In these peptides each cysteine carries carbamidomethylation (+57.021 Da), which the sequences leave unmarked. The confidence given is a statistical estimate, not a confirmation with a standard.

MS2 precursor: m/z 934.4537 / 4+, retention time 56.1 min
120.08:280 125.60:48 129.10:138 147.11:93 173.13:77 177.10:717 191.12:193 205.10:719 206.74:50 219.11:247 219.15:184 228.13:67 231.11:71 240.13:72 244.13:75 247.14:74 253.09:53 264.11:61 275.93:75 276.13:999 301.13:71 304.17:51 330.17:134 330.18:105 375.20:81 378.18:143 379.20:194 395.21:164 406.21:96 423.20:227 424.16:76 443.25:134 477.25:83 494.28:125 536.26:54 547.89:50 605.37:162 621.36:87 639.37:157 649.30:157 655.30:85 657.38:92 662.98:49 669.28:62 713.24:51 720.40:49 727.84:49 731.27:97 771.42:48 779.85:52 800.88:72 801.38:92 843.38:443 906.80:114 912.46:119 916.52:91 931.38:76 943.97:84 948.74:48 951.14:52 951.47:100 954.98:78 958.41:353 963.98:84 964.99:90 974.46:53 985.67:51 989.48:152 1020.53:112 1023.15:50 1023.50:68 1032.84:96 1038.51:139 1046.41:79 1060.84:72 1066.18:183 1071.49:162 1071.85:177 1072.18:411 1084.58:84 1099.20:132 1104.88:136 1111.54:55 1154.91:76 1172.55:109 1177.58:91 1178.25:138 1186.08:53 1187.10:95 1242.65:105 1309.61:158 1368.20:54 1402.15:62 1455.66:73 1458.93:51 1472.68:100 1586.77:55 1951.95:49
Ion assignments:
* 147.11 = y1 +K
* 649.30 = y5
* 843.38 = y7 +GH
* 958.41 = y8 +N[+0.9840]
* 1071.49 = y9 +I
* 536.26 = y9 2+
* 1172.55 = y10 +T
* 1309.61 = y11 +H
* 655.30 = y11 2+
* 1472.68 = y12 +Y
* 800.88 = y13 2+ +K
* 963.98 = y16 2+ +VVQ
* 1020.53 = y17 2+ +I
* 1084.58 = y18 2+ +K
* 1368.20 = y23 2+
* 912.46 = y23 3+
* 1071.85 = y27 3+
* 1104.88 = y28 3+ +V
* 1177.58 = y30 3+ +AF
* 205.10 = b2 +GF
* 276.13 = b3 +A
* 423.20 = b4 +F
* 129.10 = y1-H2O
* 1455.66 = y12-NH3
* 727.84 = y12-H2O 2+
* 954.98 = y16-H2O 2+
* 177.10 = a2
* 395.21 = a4
* 191.12 = int. FA-CO
* 219.11 = int. FA
* 219.15 = int. FV-CO
* 228.13 = int. VQ
* 244.13 = int. DK
* 247.14 = int. FV
* 253.09 = int. DH
* 301.13 = int. YH
* 330.17 = int. TIN[+0.9840]
* 424.16 = int. N[+0.9840]GHN
* 120.08 = imm F
* 801.38 = y13 2+ 13C
* 1072.18 = y27 3+ 13C
Top hit: GFAFVTFDDHDTVDKIVVQKYHTIN[+0.9840]GHNCEVK
Match confidence: secure, 99%
Modifications: deamidation on N25
Elemental formula: C167H248N44O52S
Bond coverage: 17 of 31
Source protein: Heterogeneous nuclear ribonucleoprotein A3 (HNRNPA3, P51991)
Protein positions: 168-199
Measured neutral mass: 3733.786 Da
Stretches of unproven order: G1-F2, T6-D9, H10-D14, V17-Q19, G26-H27, N28-V31

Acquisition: Organism of origin: Homo sapiens. Sample details: clinical group: histologically normal; time: fetal; material: ovary; extract: basic reversed-phase peptide fractionation; method: basic reversed-phase fractionation, LTQ Orbitrap Elite; fraction: 15. enzyme=trypsin. For these spectra the fragmentation method was HCD.